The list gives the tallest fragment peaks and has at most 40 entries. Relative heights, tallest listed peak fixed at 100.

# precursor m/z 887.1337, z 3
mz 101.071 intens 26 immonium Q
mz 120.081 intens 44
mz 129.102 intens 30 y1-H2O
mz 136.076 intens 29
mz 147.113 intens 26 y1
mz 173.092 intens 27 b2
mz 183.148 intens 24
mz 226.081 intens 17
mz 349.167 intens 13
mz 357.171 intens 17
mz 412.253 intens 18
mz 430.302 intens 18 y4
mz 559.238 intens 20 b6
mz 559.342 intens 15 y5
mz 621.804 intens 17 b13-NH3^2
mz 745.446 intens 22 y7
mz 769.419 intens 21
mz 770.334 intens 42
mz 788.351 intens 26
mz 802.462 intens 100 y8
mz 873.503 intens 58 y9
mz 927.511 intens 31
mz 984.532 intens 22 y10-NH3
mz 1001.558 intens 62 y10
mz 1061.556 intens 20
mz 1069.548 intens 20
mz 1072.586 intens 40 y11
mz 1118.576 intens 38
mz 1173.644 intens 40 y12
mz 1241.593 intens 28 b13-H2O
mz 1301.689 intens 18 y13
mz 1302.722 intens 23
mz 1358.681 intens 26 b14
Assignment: TAGEEAGKTLEATVQTAQAGSVEIGLK
Certainty: 0.45
Alternatives: TAGEEAGKTLEATVQTAQAGSVELGLK 0.45
Observed mass: 2658.379 Da

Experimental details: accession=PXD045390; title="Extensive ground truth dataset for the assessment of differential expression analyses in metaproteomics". Proteolysis was carried out with trypsin. Fragmentation: HCD; instrument: Orbitrap Exploris 480.